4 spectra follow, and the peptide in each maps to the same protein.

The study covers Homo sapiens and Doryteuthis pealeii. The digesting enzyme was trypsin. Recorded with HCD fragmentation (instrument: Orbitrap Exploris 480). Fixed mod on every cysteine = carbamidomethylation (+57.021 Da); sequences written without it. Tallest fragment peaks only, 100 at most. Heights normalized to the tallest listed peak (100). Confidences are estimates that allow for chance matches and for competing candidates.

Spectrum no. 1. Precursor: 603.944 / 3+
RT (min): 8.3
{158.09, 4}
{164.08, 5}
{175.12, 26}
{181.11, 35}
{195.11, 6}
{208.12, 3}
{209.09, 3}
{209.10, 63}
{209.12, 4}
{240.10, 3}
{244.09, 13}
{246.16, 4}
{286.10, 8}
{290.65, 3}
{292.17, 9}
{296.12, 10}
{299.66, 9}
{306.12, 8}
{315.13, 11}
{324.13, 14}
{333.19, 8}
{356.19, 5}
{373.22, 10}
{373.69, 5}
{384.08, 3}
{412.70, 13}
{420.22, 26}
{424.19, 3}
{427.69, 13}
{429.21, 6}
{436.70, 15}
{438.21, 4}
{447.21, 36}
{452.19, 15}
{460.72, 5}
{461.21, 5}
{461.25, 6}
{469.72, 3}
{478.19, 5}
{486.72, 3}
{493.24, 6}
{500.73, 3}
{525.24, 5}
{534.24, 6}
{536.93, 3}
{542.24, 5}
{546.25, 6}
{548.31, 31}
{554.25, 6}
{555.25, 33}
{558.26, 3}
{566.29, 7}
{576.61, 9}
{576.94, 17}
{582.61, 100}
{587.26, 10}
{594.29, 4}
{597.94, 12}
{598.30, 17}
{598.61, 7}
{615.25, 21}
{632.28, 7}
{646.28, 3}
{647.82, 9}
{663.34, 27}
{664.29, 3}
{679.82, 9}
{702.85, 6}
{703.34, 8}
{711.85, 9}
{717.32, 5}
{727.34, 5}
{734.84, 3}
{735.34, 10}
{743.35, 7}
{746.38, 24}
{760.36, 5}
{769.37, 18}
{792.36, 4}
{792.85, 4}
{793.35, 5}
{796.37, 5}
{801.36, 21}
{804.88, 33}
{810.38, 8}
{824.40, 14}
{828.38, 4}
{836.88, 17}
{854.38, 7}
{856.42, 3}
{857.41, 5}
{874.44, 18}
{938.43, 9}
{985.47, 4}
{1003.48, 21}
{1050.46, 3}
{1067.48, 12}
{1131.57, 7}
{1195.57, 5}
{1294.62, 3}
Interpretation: HADQYKEQM(+15.99)DKSSAR [0.99]
Matched peaks:
582.61 p-CH4SO^3+
209.10 b2
181.11 a2
804.88 y14-CH4SO^2+
548.31 y5
663.34 y6
175.12 y1
420.22 y4
746.38 y7-CH4SO
801.36 y13^2+
615.25 b5
1003.48 y9-CH4SO
874.44 y8-CH4SO
769.37 y13-CH4SO^2+
598.30 y10^2+
836.88 y14^2+
452.19 b4
436.70 b7^2+
324.13 b3
244.09 int. DQ
427.69 b7-H2O^2+
1067.48 y9
597.94 p-H2O^3+
315.13 int. ADQ
587.26 a5
735.34 y12-NH3^2+
647.82 y11-CH4SO^2+
679.82 y11^2+
938.43 y8
292.17 int. YK
810.38 y7
306.12 b3-H2O
333.19 y3
743.35 b6
566.29 y10-CH4SO^2+
1131.57 y10-CH4SO
854.38 b7-H2O
534.24 y9^2+
461.21 y8-NH3^2+
793.35 y7-NH3
1195.57 y10
478.19 int. ADQY
525.24 y9-H2O^2+
460.72 y8-H2O^2+
246.16 y2
158.09 y1-NH3
792.36 y7-H2O
792.85 y13-NH3^2+
500.73 b8^2+
734.84 y12-H2O^2+
469.72 y8^2+
1050.46 y9-NH3
424.19 a4
558.26 y14^3+

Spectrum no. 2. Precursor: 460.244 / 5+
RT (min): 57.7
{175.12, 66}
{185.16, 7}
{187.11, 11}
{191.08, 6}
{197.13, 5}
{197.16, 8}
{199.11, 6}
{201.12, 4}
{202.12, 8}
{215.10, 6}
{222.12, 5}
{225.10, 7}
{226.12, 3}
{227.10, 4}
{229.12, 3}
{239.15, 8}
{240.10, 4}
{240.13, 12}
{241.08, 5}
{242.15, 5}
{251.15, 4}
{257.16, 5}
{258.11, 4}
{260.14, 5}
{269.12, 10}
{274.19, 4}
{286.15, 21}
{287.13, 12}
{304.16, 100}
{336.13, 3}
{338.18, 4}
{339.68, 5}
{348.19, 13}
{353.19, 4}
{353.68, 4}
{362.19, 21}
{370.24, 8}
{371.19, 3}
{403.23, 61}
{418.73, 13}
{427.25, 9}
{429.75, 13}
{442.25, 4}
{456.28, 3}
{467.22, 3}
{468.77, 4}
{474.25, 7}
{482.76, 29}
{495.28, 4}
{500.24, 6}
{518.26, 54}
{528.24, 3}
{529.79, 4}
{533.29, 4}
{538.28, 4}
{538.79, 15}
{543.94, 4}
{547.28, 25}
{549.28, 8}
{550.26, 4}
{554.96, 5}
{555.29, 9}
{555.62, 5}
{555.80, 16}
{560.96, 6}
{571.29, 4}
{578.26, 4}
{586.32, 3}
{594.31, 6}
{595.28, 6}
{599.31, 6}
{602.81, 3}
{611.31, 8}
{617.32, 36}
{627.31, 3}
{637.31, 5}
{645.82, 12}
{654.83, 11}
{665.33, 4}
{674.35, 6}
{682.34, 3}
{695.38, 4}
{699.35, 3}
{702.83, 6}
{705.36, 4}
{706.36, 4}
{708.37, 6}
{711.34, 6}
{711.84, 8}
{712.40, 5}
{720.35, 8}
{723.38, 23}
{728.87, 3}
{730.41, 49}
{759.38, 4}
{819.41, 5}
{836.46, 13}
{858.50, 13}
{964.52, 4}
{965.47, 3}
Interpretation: KQLESHLQEQSMKLVDVER [0.99]
Matched peaks:
304.16 y2
175.12 y1
403.23 y3
518.26 y4
730.41 y6
617.32 y5
482.76 b8^2+
547.28 b9^2+
723.38 b6
286.15 y2-H2O
362.19 b6^2+
538.79 y9^2+
429.75 y7^2+
418.73 b7^2+
858.50 y7
836.46 b7
240.13 b2-NH3
287.13 y2-NH3
645.82 b11-H2O^2+
654.83 b11^2+
187.11 int. VD-CO
239.15 b2-H2O
711.84 b12-H2O^2+ 13C
370.24 b3
202.12 y3^2+
720.35 b12^2+
611.31 b10^2+
225.10 int. SH
474.25 b8-NH3^2+
599.31 y5-H2O
708.37 b18^3+
560.96 b14^3+
215.10 int. VD
500.24 y4-H2O
711.34 b12-H2O^2+
594.31 y10-NH3^2+
242.15 int. QL
712.40 y6-H2O
257.16 b2
260.14 int. MK
258.11 int. QE
705.36 b6-H2O
353.68 b6-NH3^2+
695.38 a6
706.36 b6-NH3
251.15 int. HL
538.28 b9-H2O^2+
495.28 y8^2+
529.79 y9-H2O^2+
964.52 b8
201.12 int. VE-CO
338.18 int. SHL
240.10 int. QE-H2O
353.19 b6-H2O^2+
467.22 int. LESH
602.81 b10-NH3^2+
456.28 int. KLVD
229.12 int. VE
371.19 int. QLE
586.32 b5

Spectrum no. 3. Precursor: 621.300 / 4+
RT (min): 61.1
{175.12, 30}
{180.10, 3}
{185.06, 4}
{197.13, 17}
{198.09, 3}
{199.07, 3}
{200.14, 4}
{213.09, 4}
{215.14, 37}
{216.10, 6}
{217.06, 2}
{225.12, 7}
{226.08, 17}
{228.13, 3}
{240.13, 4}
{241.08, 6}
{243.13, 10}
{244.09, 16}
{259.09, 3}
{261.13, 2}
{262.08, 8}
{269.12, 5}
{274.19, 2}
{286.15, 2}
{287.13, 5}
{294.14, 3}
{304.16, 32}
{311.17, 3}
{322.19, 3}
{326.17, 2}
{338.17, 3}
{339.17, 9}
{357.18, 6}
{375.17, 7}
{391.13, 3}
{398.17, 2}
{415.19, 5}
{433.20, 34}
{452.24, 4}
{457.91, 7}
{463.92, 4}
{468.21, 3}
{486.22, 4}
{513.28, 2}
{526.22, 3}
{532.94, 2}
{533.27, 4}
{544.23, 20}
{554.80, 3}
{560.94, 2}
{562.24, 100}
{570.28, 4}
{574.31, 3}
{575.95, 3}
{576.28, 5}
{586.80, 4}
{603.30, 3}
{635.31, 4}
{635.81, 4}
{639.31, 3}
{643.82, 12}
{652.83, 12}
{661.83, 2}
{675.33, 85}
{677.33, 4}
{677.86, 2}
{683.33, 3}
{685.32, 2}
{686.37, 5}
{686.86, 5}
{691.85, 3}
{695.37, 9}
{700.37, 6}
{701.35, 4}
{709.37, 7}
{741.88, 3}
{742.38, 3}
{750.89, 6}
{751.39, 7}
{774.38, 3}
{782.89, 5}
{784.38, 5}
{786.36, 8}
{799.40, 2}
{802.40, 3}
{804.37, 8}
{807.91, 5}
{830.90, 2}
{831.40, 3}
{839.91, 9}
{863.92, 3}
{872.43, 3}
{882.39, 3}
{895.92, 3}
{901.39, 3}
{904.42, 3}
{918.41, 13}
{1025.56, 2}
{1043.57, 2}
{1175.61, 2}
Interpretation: EINEKSTKIM(+15.99)NIM(+15.99)NELEEER [0.99]
Matched peaks:
562.24 y4
675.33 y5
215.14 a2
433.20 y3
304.16 y2
175.12 y1
544.23 y4-H2O
226.08 int. NE-H2O
244.09 int. NE
918.41 y7
652.83 b11^2+
643.82 b11-H2O^2+
243.13 b2
839.91 b14^2+
339.17 b3-H2O
804.37 y6
262.08 int. M(+15.99)N
786.36 y6-H2O
709.37 b12^2+
225.12 b2-H2O
375.17 int. IM(+15.99)N
357.18 b3
216.10 int. NE-CO
241.08 int. EE-H2O
700.37 b12-H2O^2+
784.38 b7-H2O
287.13 y2-NH3
782.89 b13^2+
415.19 y3-H2O
486.22 b4
586.80 b10-H2O^2+
200.14 int. IN-CO
701.35 b6
391.13 int. M(+15.99)NE
901.39 y7-NH3
468.21 b4-H2O
774.38 b13-NH3^2+
895.92 b15-NH3^2+
338.17 y5^2+
802.40 b7
228.13 int. IN
683.33 b6-H2O
259.09 int. EE
831.40 b14-NH3^2+
904.42 b15^2+
286.15 y2-H2O
1025.56 b9-H2O
1043.57 b9
513.28 b9-H2O^2+
261.13 int. IM(+15.99)
830.90 b14-H2O^2+

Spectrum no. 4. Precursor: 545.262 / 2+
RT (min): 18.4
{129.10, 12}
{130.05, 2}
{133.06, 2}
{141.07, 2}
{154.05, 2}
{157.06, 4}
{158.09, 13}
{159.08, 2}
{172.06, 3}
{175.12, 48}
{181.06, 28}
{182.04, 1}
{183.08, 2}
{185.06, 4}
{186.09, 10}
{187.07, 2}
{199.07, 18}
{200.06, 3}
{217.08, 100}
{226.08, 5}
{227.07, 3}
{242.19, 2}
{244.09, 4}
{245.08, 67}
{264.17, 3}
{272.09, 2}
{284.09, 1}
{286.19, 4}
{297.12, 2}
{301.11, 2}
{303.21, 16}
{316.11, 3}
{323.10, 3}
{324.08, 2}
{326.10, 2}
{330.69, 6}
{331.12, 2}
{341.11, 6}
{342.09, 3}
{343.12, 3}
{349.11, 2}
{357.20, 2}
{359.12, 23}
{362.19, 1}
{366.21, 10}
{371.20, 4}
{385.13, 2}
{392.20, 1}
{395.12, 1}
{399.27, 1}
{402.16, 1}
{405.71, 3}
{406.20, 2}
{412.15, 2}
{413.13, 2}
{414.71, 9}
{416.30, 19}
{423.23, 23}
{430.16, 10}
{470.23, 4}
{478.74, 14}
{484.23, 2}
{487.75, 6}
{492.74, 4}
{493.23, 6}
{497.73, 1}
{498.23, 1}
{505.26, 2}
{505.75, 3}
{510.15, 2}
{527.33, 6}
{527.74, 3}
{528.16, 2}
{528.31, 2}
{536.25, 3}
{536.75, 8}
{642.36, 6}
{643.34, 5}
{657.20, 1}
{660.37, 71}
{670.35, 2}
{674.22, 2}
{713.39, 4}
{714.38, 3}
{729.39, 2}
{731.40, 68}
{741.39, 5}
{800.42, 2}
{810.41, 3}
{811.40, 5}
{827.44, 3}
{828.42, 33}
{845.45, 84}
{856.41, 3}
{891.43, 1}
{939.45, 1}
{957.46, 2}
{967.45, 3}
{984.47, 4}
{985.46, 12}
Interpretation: DENADEIKR [0.99]
Matched peaks:
217.08 a2
845.45 y7
660.37 y5
731.40 y6
245.08 b2
175.12 y1
828.42 y7-NH3
359.12 b3
423.23 y7^2+
416.30 y3
303.21 y2
478.74 y8-H2O^2+
158.09 y1-NH3
366.21 y6^2+
186.09 int. NA
430.16 b4
414.71 y7-NH3^2+
536.75 p-NH3^2+
642.36 y5-H2O
487.75 y8^2+
330.69 y5^2+
341.11 b3-H2O
527.33 y4-H2O
226.08 int. EN-H2O
643.34 y5-NH3
713.39 y6-H2O
286.19 y2-NH3
244.09 int. EN
714.38 y6-NH3
536.25 p-H2O^2+
264.17 y4-H2O^2+
316.11 int. ADE
227.07 b2-H2O
827.44 y7-H2O
342.09 b3-NH3
301.11 int. NAD
674.22 b6
412.15 b4-H2O
331.12 a3
413.13 b4-NH3
187.07 int. AD
528.31 y4-NH3
159.08 int. AD-CO
957.46 y8-NH3
357.20 y6-H2O^2+
242.19 int. IK
528.16 b5-NH3
657.20 b6-NH3
399.27 y3-NH3
402.16 a4

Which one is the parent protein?
Non-muscle myosin II heavy chain (Q8SWQ7, Doryteuthis pealeii).